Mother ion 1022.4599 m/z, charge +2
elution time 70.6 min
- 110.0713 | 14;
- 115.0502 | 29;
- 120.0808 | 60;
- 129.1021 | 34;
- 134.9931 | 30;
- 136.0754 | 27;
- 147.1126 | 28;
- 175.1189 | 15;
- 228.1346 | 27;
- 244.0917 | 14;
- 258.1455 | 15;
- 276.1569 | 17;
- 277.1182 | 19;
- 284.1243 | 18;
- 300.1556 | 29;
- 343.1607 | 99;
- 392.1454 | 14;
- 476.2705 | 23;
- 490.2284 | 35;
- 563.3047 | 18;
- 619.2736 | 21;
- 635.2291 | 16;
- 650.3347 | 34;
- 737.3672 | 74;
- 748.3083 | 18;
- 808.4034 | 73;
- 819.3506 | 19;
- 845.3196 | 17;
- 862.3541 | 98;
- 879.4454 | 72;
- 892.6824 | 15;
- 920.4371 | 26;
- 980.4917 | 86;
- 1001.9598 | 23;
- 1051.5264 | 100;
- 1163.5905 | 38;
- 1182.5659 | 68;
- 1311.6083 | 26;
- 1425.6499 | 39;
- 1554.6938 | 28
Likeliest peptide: [Carbamyl]-ALDFENEMATAASSSSLEK [confident]
Calculated monoisotopic mass: 2042.9103 Da
Precursor error: -2.5 ppm
Residues whose order the peaks leave open: S16-L17
Explained peaks:
115.0502	b1
120.0808	immonium F
129.1021	y1-H2O
147.1126	y1
228.1346	b2
244.0917	int. EN
258.1455	y2-H2O
276.1569	y2
277.1182	int. FE
343.1607	b3
392.1454	int. DFE
476.2705	y4
490.2284	b4
563.3047	y5
619.2736	b5
650.3347	y6
737.3672	y7
808.4034	y8
862.3541	b7
879.4454	y9
980.4917	y10
1051.5264	y11
1182.5659	y12
1311.6083	y13
1425.6499	y14
1554.6938	y15

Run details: The sample was taken from Homo sapiens. Sample details: run type: fraction series; material: ureter tissue; clinical group: healthy; extract: whole tissue protein extract, OFFGel isoelectric focusing prefractionation, tryptic digest; method: Q Exactive, 120 min reversed-phase gradient, DDA; fraction: OFFGel fraction 4. Acquired with HCD fragmentation.